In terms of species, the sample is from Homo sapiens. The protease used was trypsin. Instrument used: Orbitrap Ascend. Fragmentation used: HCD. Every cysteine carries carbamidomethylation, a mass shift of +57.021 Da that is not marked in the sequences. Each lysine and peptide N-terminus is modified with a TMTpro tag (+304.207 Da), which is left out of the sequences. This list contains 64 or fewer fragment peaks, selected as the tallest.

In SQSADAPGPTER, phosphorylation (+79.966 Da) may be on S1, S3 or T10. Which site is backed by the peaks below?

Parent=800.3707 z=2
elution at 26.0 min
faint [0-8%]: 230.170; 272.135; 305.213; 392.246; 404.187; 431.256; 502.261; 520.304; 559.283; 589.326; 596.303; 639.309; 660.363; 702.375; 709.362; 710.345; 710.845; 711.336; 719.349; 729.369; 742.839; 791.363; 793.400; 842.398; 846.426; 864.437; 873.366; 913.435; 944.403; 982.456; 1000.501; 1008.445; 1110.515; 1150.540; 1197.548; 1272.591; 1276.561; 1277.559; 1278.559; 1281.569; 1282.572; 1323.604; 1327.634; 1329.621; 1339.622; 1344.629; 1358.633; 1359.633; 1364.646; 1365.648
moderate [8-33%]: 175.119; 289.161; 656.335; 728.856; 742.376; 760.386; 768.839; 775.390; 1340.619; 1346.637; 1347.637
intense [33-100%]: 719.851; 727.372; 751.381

Localization to S3 is in line with b1 at 392.246 and b2 at 520.304; localization to S1 is not. Compatible with y6 at 656.335, y7 at 727.372 and y9 at 913.435: S3. Not compatible: T10. The modification resides on S3; written in full, SQS[Phospho]ADAPGPTER.

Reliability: secure
Peak labels:
* 175.12 = y1
* 305.21 = tag ion
* 392.25 = b1
* 502.26 = y4
* 520.30 = b2
* 559.28 = y5
* 589.33 = b3-H3PO4
* 639.31 = y6-NH3
* 656.34 = y6
* 660.36 = b4-H3PO4
* 709.36 = y7-H2O
* 710.35 = y7-NH3
* 727.37 = y7
* 751.38 = p-H3PO4^2+
* 775.39 = b5-H3PO4
* 791.36 = p-H2O^2+
* 842.40 = y8
* 846.43 = b6-H3PO4
* 873.37 = b5
* 913.44 = y9
* 944.40 = b6
* 982.46 = y10-H3PO4
* 1000.50 = b8-H3PO4
* 1110.52 = y11-H3PO4
* 1278.56 = b10-H2O
* 1327.63 = b11-H3PO4